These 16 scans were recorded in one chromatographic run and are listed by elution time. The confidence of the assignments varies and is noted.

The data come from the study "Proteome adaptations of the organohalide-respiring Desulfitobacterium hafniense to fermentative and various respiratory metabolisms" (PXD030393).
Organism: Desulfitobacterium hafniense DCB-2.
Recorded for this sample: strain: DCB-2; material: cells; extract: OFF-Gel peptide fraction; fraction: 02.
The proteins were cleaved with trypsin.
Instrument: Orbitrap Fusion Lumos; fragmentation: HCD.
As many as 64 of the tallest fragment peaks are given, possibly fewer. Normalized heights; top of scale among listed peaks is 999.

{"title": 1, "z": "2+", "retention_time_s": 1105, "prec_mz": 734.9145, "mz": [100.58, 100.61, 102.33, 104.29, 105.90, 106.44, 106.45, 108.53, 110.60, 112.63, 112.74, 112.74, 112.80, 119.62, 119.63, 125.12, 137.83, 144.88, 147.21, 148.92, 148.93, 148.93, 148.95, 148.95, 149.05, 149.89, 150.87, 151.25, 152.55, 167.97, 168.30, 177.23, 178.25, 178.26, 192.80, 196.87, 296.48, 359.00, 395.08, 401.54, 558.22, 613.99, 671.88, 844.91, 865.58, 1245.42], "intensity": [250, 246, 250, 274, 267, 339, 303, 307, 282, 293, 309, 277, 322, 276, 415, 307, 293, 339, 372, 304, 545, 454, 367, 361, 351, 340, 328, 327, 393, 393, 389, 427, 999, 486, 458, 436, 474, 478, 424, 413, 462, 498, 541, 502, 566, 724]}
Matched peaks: no assignments
Suggested sequence: no peptide assigned

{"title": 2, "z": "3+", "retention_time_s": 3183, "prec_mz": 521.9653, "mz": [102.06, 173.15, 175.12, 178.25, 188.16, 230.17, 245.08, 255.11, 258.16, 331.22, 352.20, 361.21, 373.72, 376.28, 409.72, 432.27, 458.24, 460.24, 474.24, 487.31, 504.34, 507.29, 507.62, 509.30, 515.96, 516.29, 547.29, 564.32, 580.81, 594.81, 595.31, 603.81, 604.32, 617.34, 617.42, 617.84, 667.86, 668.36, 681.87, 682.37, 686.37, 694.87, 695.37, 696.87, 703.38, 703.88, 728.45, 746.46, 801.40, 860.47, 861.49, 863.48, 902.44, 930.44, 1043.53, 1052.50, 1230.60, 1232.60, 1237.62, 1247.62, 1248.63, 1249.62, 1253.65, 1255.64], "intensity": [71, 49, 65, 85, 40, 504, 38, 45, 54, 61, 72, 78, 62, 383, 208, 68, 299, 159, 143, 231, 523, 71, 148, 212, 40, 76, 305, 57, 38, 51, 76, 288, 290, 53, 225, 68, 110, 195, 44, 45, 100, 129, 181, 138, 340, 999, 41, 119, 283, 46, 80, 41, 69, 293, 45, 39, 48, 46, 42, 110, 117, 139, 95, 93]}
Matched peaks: y1 +K[+229.1629] (376.28); y2 +Q (504.34); y3 +I (617.42); y4 +E (746.46); y2-NH3 (487.31); y4-H2O (728.45); b5-NH3 (801.40); b6-NH3 (930.44); b7-NH3 (1043.53); prec-H2O³⁺ (515.96); prec-NH3³⁺ (516.29); immonium E (102.06); whole tag (230.17)
Suggested sequence: [+229.1629]-MLESQEIQK[+229.1629]
Estimated confidence: moderate

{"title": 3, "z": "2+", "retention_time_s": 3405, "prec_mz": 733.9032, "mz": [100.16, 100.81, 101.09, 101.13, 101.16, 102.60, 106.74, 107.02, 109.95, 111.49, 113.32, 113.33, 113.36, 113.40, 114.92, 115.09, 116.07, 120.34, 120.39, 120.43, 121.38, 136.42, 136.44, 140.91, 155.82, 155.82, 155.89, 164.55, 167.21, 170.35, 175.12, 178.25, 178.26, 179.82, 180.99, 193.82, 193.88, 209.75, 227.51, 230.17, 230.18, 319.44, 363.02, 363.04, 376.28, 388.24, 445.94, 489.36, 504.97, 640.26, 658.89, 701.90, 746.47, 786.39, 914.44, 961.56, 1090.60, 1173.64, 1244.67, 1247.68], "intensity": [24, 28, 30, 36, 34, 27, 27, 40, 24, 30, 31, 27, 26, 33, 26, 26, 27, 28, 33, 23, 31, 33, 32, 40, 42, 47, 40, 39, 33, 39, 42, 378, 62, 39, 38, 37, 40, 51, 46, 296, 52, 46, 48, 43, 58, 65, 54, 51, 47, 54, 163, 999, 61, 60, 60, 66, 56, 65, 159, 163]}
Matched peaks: y1 +K[+229.1629] (376.28); y2 +L (489.36); y4 +EQ (746.47); y6 +SQ (961.56); y7 +E (1090.60); b5-CH4SO (786.39); b6-CH4SO (914.44); prec-CH4SO²⁺ (701.90); whole tag (230.17)
Suggested sequence: [+229.1629]-M[+15.9949]ESQEQLK[+229.1629]
Estimated confidence: moderate

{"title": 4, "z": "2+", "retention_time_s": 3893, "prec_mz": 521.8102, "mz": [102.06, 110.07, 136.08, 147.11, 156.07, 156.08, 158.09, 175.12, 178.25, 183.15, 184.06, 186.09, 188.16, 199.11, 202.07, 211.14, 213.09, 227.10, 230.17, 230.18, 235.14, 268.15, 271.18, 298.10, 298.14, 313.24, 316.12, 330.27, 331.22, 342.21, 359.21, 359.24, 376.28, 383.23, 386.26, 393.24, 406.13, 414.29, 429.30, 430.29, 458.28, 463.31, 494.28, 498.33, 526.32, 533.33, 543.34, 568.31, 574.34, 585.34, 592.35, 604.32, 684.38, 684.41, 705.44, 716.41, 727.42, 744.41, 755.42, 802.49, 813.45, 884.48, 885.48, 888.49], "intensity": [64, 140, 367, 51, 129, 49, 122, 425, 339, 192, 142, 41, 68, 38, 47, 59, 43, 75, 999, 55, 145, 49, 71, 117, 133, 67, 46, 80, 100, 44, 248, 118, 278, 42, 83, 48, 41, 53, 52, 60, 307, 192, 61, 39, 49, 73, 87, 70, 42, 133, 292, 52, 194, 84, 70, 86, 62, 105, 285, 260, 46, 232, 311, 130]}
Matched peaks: no assignments
Suggested sequence: none found

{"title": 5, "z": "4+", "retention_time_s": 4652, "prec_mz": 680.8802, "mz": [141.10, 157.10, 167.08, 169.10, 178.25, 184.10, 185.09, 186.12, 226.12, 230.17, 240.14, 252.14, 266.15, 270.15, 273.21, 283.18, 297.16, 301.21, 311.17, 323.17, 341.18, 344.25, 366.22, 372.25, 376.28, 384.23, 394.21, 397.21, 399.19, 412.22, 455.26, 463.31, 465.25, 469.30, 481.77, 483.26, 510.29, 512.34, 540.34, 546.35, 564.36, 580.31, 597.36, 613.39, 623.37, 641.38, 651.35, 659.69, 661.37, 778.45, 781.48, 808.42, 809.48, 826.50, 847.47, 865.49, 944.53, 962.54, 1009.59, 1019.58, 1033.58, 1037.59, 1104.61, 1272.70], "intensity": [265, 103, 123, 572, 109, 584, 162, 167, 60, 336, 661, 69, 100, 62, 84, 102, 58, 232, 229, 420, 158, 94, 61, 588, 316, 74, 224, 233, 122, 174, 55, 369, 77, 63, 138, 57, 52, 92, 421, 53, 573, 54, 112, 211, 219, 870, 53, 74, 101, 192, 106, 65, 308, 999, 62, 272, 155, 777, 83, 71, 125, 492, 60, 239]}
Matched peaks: no assignments
Suggested sequence: no reliable match

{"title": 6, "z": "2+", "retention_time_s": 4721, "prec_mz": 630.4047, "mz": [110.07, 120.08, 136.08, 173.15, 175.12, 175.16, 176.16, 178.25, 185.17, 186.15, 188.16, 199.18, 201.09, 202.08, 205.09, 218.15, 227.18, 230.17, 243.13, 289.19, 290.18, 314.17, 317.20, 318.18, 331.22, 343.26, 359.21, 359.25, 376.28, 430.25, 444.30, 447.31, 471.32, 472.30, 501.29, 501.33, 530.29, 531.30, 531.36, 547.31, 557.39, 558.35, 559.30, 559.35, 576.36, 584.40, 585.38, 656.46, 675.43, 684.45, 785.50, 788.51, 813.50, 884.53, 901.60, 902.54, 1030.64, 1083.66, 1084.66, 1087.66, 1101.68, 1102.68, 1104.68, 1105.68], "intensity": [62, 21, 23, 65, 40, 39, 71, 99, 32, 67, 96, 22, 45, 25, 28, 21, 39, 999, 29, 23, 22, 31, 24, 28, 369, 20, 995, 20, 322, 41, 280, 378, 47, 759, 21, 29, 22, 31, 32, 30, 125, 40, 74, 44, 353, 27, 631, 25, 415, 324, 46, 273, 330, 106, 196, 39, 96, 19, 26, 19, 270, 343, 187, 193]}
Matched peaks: y1 +K[+229.1629] (376.28); y2 +A (447.31); y3 +E (576.36); y4 +V (675.43); y5 +I (788.51); y6 +I (901.60); b1 +[+229.1629]-E (359.21); b2 +I (472.30); b3 +I (585.38); b4 +V (684.45); b5 +E (813.50); b6 +A (884.53); y1-NH3 (359.25); y3-H2O (558.35); a1 (331.22); a2 (444.30); a3 (557.39); a4 (656.46); a5 (785.50); internal-II-CO (199.18); internal-EA (201.09); internal-II (227.18); whole tag (230.17)
Suggested sequence: [+229.1629]-EIIVEAK[+229.1629]
Estimated confidence: high
Modifications: a TMT 6/10/11-plex tag on the N-terminus and a TMT 6/10/11-plex tag on K7
Chemical formula: C52[13C]8H104N10[15N]2O16
Intensity explained: 74%
Cleavages seen: 6 of 6
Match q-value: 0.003
Protein match: Polyamine aminopropyltransferase (speE, B8FZR1)
Location: 34-40
Order taken from the database: none

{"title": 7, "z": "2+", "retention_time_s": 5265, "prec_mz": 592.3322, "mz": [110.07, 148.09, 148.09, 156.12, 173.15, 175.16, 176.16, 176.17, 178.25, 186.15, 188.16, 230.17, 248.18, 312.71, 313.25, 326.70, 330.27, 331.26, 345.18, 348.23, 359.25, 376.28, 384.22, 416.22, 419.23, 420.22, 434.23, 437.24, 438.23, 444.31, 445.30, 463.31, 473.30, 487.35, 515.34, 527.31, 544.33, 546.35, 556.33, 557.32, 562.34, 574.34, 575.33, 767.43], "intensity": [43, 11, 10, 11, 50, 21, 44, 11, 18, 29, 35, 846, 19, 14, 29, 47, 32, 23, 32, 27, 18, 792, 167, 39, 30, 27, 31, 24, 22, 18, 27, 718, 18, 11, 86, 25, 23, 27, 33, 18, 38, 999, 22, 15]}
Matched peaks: b2 +[+229.1629]-LT (444.31); b3 +A (515.34); b4²⁺ +H (326.70); b5 +D (767.43); b5²⁺ (384.22); a3 (487.35); immonium H (110.07); whole tag (230.17)
Suggested sequence: [+229.1629]-LTAHDLLGD
Estimated confidence: very low

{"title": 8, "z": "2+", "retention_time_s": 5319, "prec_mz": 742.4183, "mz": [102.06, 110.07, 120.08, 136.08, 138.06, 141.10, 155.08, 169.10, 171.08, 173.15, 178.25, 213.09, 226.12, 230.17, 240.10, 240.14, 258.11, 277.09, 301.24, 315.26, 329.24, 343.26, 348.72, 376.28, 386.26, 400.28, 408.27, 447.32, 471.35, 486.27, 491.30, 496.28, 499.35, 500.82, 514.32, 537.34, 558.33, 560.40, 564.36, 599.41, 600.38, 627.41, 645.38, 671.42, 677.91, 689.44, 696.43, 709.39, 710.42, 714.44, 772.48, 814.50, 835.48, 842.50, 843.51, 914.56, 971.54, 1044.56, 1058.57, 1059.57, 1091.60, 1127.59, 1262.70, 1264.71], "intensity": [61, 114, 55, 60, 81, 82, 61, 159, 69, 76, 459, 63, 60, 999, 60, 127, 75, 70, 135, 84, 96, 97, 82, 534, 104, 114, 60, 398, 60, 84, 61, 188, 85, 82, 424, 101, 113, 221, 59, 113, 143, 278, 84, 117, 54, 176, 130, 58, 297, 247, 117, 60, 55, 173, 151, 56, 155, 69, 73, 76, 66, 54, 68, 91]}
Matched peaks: y1 +K[+229.1629] (376.28); y2 +D (491.30); b1 +[+229.1629]-V (329.24); b2 +G (386.26); b3 +L (499.35); y4-CH4SO (645.38); y8-CH4SO (1091.60); b8-CH4SO (1044.56); a1 (301.24); a3 (471.35); prec-CH4SO²⁺ (710.42); immonium E (102.06); immonium F (120.08); whole tag (230.17)
Suggested sequence: [+229.1629]-VGLFEM[+15.9949]ADK[+229.1629]
Estimated confidence: low

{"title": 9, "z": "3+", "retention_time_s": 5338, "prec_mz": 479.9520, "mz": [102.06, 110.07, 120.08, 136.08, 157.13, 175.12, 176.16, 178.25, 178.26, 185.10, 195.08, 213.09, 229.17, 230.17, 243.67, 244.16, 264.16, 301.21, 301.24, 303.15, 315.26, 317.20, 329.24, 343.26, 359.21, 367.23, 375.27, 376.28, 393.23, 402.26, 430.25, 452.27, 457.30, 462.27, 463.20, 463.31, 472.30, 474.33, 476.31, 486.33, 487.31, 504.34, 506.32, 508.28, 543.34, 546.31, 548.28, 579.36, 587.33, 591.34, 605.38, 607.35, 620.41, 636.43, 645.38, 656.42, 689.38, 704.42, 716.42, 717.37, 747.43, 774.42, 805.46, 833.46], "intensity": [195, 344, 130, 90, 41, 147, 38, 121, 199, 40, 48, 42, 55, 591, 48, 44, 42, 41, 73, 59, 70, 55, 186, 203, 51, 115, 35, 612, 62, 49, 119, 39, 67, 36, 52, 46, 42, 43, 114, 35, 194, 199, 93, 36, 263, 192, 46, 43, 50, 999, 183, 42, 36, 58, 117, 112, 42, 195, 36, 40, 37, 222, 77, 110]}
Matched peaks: y1 +K[+229.1629] (376.28); y2 +Q (504.34); y3 +T (605.38); b1 +[+229.1629]-V (329.24); b2 +F (476.31); b3 +D (591.34); b4 +L (704.42); b5 +E (833.46); y2-H2O (486.33); y2-NH3 (487.31); y2-NH3²⁺ (244.16); y4-H2O (716.42); a1 (301.24); a5 (805.46); immonium E (102.06); immonium F (120.08); whole tag (230.17)
Suggested sequence: [+229.1629]-VFDLETQK[+229.1629]
Estimated confidence: very high
Modifications: a TMT 6/10/11-plex tag on the N-terminus and a TMT 6/10/11-plex tag on K8
Chemical formula: C60[13C]8H110N12[15N]2O19
Intensity explained: 51%
Cleavages seen: 7 of 7
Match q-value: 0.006
Protein match: Transcription-repair-coupling factor (mfd, B8FZB7)
Location: 223-230
Order taken from the database: none

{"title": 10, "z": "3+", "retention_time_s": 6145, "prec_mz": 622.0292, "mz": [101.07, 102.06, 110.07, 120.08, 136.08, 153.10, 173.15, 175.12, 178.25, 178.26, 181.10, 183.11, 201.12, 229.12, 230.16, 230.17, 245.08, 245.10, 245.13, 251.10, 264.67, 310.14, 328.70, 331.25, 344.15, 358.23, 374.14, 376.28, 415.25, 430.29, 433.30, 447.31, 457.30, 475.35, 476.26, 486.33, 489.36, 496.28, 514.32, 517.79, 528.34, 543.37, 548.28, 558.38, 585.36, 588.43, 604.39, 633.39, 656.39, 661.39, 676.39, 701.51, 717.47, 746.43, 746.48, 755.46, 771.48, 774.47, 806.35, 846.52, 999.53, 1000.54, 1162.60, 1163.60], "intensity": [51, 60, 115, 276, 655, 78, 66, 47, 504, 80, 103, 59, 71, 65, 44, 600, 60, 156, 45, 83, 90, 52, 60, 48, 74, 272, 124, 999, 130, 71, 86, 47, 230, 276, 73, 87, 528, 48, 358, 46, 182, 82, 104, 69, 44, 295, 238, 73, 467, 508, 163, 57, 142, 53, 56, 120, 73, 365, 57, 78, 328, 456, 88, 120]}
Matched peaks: y1 +K[+229.1629] (376.28); y2 +V (475.35); y3 +E (604.39); y4 +L (717.47); y5 +E (846.52); b1 +[+229.1629]-Q (358.23); b2 +G (415.25); b3 +V (514.32); b4 +F (661.39); b5 +L (774.47); a3 (486.33); a4 (633.39); a5 (746.48); internal-PM[+15.9949]E (374.14); immonium Q (101.07); immonium E (102.06); immonium F (120.08); whole tag (230.17)
Suggested sequence: [+229.1629]-QGVFLPM[+15.9949]ELEVK[+229.1629]
Estimated confidence: very high
Modifications: a TMT 6/10/11-plex tag on the N-terminus, oxidation on M7 and a TMT 6/10/11-plex tag on K12
Chemical formula: C80[13C]8H144N16[15N]2O23S
Intensity explained: 42%
Cleavages seen: 10 of 11
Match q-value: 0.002
Protein match: ATP-dependent helicase/deoxyribonuclease subunit B (addB, B8FXD8)
Location: 891-902
Order taken from the database: P6-M7

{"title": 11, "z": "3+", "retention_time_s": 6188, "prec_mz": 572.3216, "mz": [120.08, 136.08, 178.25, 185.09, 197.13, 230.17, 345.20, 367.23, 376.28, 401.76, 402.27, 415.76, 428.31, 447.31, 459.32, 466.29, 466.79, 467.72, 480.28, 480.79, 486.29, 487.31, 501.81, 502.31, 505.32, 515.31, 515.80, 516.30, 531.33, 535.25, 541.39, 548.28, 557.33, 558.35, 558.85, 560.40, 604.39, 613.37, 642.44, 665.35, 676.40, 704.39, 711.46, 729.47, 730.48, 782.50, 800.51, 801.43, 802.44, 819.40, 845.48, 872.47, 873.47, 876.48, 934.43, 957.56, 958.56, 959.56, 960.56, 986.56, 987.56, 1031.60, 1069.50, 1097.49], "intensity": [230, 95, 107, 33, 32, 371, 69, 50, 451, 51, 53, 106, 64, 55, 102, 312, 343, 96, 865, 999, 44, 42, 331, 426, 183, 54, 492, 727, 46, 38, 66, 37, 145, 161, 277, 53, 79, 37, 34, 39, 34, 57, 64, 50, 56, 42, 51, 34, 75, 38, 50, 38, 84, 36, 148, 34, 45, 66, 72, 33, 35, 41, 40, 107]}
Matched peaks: no assignments
Suggested sequence: not identified

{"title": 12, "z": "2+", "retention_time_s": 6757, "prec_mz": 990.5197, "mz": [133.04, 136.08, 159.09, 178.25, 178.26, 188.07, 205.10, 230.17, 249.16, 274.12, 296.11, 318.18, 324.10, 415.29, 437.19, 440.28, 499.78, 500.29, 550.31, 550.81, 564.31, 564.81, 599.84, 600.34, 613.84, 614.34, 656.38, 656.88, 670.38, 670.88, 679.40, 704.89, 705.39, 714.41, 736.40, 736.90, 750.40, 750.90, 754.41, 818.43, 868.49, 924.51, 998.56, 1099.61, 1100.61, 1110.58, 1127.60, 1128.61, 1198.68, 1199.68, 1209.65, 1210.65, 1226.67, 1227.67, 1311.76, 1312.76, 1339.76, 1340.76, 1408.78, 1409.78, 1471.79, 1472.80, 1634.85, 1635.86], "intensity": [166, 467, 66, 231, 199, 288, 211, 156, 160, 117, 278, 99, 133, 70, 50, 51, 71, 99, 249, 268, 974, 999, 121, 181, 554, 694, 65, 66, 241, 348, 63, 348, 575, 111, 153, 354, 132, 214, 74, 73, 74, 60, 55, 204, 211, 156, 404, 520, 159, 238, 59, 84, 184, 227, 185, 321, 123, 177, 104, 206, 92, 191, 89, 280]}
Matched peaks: y1 +W (205.10); y2 +I (318.18); b4 (714.41); b8 (998.56); b8²⁺ (499.78); b9 +E (1127.60); b9²⁺ (564.31); b10 +V (1226.67); b10²⁺ (613.84); b11 +L (1339.76); b11²⁺ (670.38); b12²⁺ +C[+57.0215] (750.40); b2-NH3 (440.28); b5-NH3 (754.41); b7-NH3 (924.51); b9-NH3 (1110.58); b10-NH3 (1209.65); a9 (1099.61); a10 (1198.68); a11 (1311.76); internal-LC[+57.0215]Y (437.19); immonium C(cam) (133.04); immonium Y (136.08); immonium W (159.09); whole tag (230.17); b9²⁺ isotope (564.81); b10²⁺ isotope (614.34); b11²⁺ isotope (670.88); b12²⁺ isotope (750.90); a9 isotope (1100.61); b9 isotope (1128.61); b10-NH3 isotope (1210.65); b10 isotope (1227.67); b11 isotope (1340.76)
Suggested sequence: [+229.1629]-ARQEGLGGEVLC[+57.0215]YIW
Estimated confidence: very high
Modifications: a TMT 6/10/11-plex tag on the N-terminus and carbamidomethylation on C12
Chemical formula: C86[13C]4H139N22[15N]O25S
Intensity explained: 60%
Cleavages seen: 8 of 14
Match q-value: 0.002
Protein match: Small ribosomal subunit protein uS8 (rpsH, B8G1Y0)
Location: 118-132
Order taken from the database: A1-E4, G5-G8

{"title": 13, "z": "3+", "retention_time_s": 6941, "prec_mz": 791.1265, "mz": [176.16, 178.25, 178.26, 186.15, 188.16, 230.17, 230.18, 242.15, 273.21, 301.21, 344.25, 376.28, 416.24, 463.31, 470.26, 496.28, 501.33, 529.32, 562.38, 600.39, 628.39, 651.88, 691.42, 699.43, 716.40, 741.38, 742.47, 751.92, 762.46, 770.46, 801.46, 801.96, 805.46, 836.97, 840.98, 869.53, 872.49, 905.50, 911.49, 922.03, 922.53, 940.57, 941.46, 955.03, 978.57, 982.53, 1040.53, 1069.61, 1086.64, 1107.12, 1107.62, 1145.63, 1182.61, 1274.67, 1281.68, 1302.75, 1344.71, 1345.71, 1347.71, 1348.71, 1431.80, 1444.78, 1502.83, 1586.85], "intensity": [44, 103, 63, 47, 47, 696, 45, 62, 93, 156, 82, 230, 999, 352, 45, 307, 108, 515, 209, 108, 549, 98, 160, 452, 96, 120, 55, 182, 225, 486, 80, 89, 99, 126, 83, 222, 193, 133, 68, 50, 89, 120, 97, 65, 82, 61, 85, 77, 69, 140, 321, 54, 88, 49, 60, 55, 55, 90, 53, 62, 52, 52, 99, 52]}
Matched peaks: no assignments
Suggested sequence: unidentified

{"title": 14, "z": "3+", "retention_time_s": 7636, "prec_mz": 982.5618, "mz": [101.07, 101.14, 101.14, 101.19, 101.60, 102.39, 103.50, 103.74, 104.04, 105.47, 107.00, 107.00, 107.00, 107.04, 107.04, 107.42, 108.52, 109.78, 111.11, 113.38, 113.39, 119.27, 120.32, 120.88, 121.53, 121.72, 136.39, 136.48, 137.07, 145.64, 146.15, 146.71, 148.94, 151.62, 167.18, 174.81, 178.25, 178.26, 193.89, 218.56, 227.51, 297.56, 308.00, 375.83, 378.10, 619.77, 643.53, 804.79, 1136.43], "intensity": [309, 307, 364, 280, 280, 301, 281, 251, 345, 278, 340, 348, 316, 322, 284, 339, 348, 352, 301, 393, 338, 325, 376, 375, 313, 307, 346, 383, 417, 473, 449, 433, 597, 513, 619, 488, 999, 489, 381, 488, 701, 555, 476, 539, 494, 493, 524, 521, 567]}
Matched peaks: no assignments
Suggested sequence: no confident match

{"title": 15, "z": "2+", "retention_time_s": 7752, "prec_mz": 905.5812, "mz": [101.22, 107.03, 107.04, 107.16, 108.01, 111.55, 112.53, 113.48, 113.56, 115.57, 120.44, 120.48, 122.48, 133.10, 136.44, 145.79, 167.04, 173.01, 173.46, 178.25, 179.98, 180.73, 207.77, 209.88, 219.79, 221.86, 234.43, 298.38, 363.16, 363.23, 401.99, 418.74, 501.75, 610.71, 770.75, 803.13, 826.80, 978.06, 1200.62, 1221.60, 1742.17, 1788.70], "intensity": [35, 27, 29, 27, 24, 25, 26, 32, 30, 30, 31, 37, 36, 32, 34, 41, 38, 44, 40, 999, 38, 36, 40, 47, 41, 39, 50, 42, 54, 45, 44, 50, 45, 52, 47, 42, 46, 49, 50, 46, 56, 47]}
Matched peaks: no assignments
Suggested sequence: unidentified

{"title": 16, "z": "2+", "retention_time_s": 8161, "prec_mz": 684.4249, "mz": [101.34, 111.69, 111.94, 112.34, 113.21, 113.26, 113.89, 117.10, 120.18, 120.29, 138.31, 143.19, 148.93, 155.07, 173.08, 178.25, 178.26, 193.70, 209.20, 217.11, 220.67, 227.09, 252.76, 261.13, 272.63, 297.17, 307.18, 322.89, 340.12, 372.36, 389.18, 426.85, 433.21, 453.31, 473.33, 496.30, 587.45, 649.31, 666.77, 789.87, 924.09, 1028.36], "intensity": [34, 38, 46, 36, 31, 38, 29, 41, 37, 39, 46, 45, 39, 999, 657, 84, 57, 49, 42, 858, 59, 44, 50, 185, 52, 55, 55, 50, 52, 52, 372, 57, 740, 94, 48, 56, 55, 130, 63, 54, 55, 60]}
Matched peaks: no assignments
Suggested sequence: not identified